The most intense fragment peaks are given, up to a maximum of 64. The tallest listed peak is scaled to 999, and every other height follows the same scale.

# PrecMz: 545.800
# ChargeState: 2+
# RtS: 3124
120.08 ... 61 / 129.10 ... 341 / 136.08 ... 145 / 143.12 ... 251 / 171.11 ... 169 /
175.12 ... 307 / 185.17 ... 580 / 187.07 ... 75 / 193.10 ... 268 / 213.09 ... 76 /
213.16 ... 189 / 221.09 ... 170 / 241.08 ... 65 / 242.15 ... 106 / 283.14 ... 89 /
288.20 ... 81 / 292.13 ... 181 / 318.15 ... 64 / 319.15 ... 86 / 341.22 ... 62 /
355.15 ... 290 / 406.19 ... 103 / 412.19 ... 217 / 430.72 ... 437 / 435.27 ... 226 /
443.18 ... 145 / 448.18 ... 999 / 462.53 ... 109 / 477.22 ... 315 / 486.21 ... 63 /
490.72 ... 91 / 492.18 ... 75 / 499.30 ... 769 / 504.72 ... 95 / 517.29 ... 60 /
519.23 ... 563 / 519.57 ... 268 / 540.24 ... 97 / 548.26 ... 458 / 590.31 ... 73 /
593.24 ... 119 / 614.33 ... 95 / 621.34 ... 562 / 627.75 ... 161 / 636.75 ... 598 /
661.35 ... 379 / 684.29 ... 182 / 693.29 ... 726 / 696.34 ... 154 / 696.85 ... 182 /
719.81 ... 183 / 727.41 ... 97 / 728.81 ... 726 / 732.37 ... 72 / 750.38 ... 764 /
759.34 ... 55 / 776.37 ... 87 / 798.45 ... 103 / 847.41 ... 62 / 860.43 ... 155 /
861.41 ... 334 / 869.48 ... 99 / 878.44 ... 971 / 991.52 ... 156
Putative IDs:
#1 VLQEGEFLR | 99%
Modifications: none | Molecular formula: C49H79N13O15 | Calculated mass: 1089.5819 Da | Bonds covered: 7 of 8 | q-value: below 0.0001
Peak annotations: y1 +R 175.12, y2 +L 288.20, y3 +F 435.27, y5 +GE 621.34, y6 +E 750.38, y7 +Q 878.44, y8 +L 991.52, b2 +VL 213.16, b3 +Q 341.22, y6-H2O 732.37, y7-H2O 860.43, y7-NH3 861.41, y7-H2O^2+ 430.72, a2 185.17, F immonium 120.08
Further peaks fit a co-eluting peptide: GYAALDPGLGR, 2+, precursor 545.29. Ions: b2 221.09, b3 292.13, y5 499.30, y6 614.33, y7 727.41, y8 798.45, y9 869.48

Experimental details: The sample under study is from Moorella thermoacetica ATCC 39073. Conditions of this sample: strain: ATCC 39073. The peptides come from proteins digested with trypsin. Spectra from Orbitrap Fusion Lumos, fragmentation method HCD.